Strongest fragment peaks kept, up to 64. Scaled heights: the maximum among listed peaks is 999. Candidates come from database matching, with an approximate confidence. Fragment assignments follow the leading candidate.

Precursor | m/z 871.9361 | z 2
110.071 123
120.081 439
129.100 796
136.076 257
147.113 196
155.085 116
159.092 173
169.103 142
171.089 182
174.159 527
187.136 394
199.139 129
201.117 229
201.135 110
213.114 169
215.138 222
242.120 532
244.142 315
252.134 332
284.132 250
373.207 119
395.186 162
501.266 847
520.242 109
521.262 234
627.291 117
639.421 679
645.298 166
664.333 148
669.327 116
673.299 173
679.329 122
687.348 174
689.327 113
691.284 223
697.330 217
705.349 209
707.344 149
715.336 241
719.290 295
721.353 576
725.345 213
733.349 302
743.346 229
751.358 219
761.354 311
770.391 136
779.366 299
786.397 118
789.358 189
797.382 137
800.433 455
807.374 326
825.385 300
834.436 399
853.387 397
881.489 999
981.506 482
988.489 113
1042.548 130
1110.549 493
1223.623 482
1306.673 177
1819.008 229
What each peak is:
  501.266 y5
  721.353 y7
  1110.549 y10
  981.506 y9
  1223.623 y11
  120.081 imm F
  834.436 y8
  136.076 imm Y
  147.113 y1
  1306.673 y12-CH4SO
  664.333 y6
  373.207 b4
  520.242 b5
ID: STALM[Oxidation]LEFLGYPDAAK
Match probability: 99%
Not ruled out: none found
Mods: oxidation on M5 | Calculated mass: 1741.8597 Da | Precursor mass error: -1.2 ppm | Intensity explained: 26% | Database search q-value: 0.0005 | Measured neutral mass: 1741.858 Da | Residues whose order the peaks leave open: S1-L4, P12-A15

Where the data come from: Digestion was done with trypsin.